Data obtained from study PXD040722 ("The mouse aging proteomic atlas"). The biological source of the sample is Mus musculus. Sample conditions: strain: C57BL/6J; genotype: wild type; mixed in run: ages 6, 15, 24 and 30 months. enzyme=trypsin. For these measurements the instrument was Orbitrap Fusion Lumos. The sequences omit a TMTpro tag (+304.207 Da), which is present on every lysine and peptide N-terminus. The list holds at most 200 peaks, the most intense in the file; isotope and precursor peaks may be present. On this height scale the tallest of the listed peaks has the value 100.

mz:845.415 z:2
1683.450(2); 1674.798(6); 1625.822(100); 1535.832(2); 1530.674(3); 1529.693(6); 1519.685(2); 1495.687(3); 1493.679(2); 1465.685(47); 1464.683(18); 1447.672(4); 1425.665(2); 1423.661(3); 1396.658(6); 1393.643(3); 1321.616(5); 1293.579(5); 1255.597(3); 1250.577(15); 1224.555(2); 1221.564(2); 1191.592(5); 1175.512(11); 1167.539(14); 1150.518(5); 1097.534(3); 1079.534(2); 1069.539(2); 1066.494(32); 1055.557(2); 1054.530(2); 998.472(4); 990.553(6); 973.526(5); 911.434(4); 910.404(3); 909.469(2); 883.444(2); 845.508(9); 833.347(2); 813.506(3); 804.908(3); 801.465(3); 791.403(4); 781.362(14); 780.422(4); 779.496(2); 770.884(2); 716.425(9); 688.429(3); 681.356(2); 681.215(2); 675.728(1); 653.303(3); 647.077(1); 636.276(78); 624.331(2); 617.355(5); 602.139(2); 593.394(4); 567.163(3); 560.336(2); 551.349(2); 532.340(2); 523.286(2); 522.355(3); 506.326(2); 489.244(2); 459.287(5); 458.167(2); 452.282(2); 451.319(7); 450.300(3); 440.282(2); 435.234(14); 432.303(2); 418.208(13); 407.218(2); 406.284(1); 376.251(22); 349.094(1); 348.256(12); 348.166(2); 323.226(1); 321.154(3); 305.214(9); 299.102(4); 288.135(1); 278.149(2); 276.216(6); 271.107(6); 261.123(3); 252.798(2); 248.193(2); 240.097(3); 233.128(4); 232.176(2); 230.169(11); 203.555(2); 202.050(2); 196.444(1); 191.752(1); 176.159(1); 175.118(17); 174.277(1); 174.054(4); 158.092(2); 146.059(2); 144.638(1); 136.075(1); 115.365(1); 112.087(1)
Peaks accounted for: y1 +R 175.118, y3 +PY 435.234, y4 +W[Dioxidation] 653.303, y5 +Q 781.362, y6 +E 910.404, y8 +GV 1066.494, y9 +T 1167.539, b1 +A 376.251, b2 +M[Oxidation] 523.286, b3 +T 624.331, b4 +G 681.356, b5 +V 780.422, b6 +E 909.469, b8 +QW[Dioxidation] 1255.597, y1-NH3 158.092, y2-NH3 321.154, y3-NH3 418.208, y4-NH3 636.276, y9-NH3 1150.518, y10-CH4SO 1250.577, b2-CH4SO 459.287, b3-CH4SO 560.336, b4-CH4SO 617.355, b5-CH4SO 716.425, b7-CH4SO 973.526, b8-CH4SO 1191.592, a1 348.256, imm(R-NH3) 112.087, imm(Y) 136.075, intact tag 305.214
Peptide call: AM[Oxidation]TGVEQW[Dioxidation]PYR
Probability: 90%
Formula: C68[13C]7H113N17[15N]2O23S
Calculated monoisotopic mass: 1688.8153 Da
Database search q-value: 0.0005
Protein match: T-complex protein 1 subunit gamma (Cct3, P80318)